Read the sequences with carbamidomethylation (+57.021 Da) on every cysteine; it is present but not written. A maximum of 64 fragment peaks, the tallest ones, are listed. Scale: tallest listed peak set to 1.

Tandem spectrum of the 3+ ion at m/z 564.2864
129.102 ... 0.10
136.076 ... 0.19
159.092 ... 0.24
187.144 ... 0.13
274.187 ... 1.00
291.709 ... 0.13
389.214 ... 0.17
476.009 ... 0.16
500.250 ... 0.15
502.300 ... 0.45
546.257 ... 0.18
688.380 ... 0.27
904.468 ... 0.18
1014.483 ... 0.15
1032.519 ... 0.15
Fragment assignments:
136.076 → immonium Y
159.092 → immonium W
274.187 → y2
389.214 → y3
502.300 → y4
546.257 → b5
688.380 → y5
904.468 → y7
1014.483 → y9-H2O
1032.519 → y9
Interpretation: YEGPVIGADTWLDVR
Match confidence: 0.99
Mods: none | Monoisotopic mass: 1689.8362 Da | Error: +0.7 ppm | Intensity explained: 82% | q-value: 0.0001 | Protein's organism: Trichoplusia ni | Neutral mass: 1689.837 Da | Residues whose order the peaks leave open: Y1-V5, G7-A8, D9-T10, V14-R15

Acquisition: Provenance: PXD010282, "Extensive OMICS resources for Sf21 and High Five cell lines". Species in the dataset: Spodoptera frugiperda and Trichoplusia ni. Sample details: strain: High Five; material: cells; extract: tryptic peptides, high pH reversed-phase prefractionated; method: MaxQuant Andromeda peak list, HCD FTMS. Enzyme: trypsin. Peaks come from MaxQuant's processed lists, in which most multiply charged fragments are given as 1+.